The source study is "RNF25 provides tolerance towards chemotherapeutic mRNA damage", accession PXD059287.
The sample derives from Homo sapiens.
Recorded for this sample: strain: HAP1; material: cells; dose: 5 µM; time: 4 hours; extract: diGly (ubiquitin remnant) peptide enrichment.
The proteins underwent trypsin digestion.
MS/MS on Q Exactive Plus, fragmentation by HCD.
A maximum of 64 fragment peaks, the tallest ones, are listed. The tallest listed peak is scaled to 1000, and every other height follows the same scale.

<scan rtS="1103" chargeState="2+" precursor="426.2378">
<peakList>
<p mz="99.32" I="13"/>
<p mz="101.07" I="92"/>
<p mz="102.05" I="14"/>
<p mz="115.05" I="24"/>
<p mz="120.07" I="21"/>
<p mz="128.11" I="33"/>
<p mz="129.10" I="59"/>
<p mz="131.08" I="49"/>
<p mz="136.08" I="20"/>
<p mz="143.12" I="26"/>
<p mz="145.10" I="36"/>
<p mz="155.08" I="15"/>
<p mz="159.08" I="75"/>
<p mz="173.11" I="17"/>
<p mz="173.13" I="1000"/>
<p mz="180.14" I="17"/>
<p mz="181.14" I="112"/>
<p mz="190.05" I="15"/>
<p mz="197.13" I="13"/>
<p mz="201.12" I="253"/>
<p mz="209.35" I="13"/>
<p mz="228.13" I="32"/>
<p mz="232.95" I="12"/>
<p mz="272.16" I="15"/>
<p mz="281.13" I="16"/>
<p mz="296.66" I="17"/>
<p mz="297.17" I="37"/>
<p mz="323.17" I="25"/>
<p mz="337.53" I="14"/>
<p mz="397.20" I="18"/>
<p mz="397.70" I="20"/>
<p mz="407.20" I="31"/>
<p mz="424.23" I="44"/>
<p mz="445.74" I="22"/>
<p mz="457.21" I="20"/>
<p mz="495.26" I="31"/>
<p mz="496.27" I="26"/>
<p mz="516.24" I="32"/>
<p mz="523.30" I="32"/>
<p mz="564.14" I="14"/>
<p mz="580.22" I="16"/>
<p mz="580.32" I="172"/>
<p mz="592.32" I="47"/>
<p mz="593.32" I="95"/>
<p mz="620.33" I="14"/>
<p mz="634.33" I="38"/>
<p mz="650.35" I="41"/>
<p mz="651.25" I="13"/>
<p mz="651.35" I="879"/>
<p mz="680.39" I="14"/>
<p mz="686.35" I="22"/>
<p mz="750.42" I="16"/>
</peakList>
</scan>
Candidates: {"TVAGVQDR[Label:13C(6)]": 0.99}
Theoretical neutral mass: 850.4604 Da | Precursor error: +0.7 ppm | Share of listed intensity explained: 73% | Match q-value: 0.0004 | Organism: Homo sapiens | Measured neutral mass: 850.461 Da | Residues the ladder does not order: Q6-D7
Peak labels: {"imm(Q)": 101.07, "a(2)+": 173.13, "y(1)+": 181.14, "b(2)+": 201.12, "internal VQ": 228.13, "b(3)+": 272.16, "y(3)-NH3+": 407.20, "y(3)+": 424.23, "y(4)+": 523.30, "y(5)+": 580.32, "y(6)-NH3+": 634.33, "y(6)+": 651.35, "y(7)+": 750.42}